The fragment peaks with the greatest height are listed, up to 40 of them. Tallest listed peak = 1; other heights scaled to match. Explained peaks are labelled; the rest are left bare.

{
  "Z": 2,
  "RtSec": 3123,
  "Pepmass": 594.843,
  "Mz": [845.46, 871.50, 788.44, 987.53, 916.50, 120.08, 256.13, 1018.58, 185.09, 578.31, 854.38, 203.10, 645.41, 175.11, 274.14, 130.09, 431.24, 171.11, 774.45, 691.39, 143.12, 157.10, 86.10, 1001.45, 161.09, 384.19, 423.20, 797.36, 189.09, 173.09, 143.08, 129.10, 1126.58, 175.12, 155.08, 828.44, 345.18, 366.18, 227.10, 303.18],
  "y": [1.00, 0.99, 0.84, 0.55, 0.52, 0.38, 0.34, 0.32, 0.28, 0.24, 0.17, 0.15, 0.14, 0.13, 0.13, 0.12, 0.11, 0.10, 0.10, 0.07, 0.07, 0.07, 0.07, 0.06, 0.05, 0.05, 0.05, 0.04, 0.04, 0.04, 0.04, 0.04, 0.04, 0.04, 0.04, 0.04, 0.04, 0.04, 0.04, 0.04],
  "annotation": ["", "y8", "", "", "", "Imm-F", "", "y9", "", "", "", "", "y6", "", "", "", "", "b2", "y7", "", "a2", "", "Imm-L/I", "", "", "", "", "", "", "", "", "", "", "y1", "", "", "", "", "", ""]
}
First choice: AVFPEGALTKR (99%)
Modified residues: none
Molecular formula: C54H89N15O15
Share of listed intensity explained: 29%
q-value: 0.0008
Organism: Homo sapiens
Observed mass: 1187.671 Da
Residues whose order the peaks leave open: A1-V2, G6-K10
Probably co-isolated: TTAAGPLFQQR [z=2] - 203.10 is b2, 274.14 is b3, 303.18 is y2, 345.18 is b4, 431.24 is y3, 578.31 is y4, 691.39 is y5, 788.44 is y6, 845.46 is y7, 916.50 is y8

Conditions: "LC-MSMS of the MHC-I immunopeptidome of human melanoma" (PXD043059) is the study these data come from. Taxonomy: Homo sapiens. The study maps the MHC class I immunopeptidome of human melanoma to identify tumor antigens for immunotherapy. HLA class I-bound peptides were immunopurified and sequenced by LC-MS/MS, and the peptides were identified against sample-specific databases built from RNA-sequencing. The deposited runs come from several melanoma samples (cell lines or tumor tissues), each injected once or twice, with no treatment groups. Experimental condition: extract: MHC class I immunoprecipitated peptides. No protease was added before measurement. Data acquired on orbitrap.